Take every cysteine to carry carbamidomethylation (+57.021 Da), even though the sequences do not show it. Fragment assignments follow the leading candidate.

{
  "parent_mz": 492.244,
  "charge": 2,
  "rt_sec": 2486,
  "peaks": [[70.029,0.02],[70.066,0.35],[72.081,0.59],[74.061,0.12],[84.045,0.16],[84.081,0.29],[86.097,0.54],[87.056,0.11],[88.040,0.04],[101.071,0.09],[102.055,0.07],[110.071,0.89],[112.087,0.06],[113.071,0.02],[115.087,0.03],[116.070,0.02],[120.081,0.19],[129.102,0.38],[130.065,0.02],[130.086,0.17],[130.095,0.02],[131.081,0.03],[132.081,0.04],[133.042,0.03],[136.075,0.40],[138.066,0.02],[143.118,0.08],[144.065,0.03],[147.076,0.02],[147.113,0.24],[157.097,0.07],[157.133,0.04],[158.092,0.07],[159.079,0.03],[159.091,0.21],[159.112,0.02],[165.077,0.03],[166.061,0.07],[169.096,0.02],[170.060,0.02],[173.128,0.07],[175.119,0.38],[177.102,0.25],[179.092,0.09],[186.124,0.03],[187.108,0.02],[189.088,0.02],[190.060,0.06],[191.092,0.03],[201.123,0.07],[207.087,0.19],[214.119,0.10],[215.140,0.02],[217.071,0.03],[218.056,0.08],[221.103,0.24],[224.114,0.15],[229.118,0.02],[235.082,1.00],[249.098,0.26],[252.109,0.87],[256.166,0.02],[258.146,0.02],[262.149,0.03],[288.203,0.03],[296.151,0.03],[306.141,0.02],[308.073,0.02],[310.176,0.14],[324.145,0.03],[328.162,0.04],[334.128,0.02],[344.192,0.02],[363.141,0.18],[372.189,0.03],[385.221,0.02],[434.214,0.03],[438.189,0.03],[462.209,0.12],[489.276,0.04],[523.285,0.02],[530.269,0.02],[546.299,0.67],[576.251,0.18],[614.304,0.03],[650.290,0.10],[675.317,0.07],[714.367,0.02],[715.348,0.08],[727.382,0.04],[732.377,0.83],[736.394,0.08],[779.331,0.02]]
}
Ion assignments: 175.119 y1 +R, 288.203 y2 +I, 489.276 y4 +SN, 546.299 y5 +G, 732.377 y6 +W, 252.109 b2 +NH, 438.189 b3 +W, 158.092 y1-NH3, 385.221 y3-NH3, 714.367 y6-H2O, 715.348 y6-NH3, 235.082 b2-NH3, 87.056 a1, 224.114 a2, 296.151 internal HW-CO, 324.145 internal HW, 372.189 internal GSNI, 86.097 immonium L/I, 110.071 immonium H, 112.087 immonium R-NH3, 159.091 immonium W
Top candidate: NHWGSNIR (0.99)
Modifications: none | Formula: C42H62N16O12 | Bond coverage: 5 of 7 | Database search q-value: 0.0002 | Protein's organism: Danio rerio | Neutral mass: 982.473 Da | Stretches of unproven order: N1-H2, S5-N6

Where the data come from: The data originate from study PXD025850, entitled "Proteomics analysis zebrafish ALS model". Origin (species): Danio rerio. Sample conditions: material: whole larvae; time: 6 days post fertilization. Protease: trypsin. Tandem mass spectra were obtained on Q Exactive.